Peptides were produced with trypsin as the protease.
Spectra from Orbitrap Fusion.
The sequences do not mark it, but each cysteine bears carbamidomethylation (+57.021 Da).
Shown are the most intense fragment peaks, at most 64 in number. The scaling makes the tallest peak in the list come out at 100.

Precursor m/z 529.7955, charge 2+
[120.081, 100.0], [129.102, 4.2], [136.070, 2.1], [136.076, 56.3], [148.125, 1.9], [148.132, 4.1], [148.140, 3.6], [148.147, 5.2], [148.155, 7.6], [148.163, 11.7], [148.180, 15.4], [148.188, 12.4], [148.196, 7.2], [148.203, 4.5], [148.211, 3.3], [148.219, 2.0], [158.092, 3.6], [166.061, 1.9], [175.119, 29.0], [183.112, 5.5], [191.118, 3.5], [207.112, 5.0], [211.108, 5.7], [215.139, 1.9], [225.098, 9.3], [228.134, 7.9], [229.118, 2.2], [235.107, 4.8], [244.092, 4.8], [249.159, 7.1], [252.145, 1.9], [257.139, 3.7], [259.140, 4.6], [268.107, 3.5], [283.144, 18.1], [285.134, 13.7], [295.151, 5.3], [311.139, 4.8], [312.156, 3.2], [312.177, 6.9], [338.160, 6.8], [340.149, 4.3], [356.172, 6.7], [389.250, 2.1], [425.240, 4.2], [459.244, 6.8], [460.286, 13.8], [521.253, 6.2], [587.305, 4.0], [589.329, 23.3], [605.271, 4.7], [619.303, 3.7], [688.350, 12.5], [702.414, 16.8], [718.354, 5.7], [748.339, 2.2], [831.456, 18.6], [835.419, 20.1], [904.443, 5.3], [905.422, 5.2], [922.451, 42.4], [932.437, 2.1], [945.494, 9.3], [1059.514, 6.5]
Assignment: LNELEAITR
Match probability: 99%
Theoretical neutral mass: 1057.5768 Da
Mass error: -0.3 ppm
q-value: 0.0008
Measured neutral mass: 1057.576 Da
Assigned peaks: y1 175.119, y3 389.250, y4 460.286, y5 589.329, y6 702.414, y7 831.456, y8 945.494, b2 228.134, y1-NH3 158.092, y2-NH3 259.140, b2-NH3 211.108, b3-NH3 340.149
Likely also present: FYAFHSFTQFHR, charge 3, m/z 529.92; its peaks: b2 311.139, y2 312.177, y3 459.244, y4 587.305, y5 688.350, y6 835.419, y7 922.451, y8 1059.514